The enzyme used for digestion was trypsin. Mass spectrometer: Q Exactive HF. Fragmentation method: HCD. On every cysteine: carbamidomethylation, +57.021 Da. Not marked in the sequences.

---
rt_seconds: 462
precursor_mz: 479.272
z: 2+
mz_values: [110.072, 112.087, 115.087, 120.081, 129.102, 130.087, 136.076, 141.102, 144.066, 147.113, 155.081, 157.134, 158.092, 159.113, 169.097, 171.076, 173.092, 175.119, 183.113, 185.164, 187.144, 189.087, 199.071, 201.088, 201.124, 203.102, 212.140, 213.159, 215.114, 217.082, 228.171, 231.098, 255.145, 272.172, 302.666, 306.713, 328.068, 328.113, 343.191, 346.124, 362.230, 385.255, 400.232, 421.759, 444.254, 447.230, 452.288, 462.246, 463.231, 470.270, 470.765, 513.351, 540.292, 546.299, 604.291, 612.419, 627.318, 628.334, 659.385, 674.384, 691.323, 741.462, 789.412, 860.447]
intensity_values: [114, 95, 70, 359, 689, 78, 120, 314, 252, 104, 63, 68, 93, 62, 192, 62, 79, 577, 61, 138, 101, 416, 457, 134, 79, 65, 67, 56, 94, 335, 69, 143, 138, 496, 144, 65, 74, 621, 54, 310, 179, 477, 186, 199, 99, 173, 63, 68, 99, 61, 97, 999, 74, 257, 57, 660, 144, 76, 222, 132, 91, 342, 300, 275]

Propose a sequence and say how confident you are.
DTEVKLPR
Confidence: 99%

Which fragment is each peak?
{"Imm-R-NH3": 112.09, "y1-NH3": 158.09, "y1": 175.12, "a2": 189.09, "b2-H2O": 199.07, "internal TE-CO": 203.10, "b2": 217.08, "internal VK": 228.17, "internal TE": 231.10, "y2-NH3": 255.15, "y2": 272.17, "y5++": 306.71, "b3-H2O": 328.11, "b3": 346.12, "y6-H2O++": 362.23, "y3": 385.26, "y7++": 421.76, "prec-H2O++": 470.27, "y4": 513.35, "y5": 612.42, "y6": 741.46}

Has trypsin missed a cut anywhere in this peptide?
The enzyme failed to cut after K5, giving a count of 1.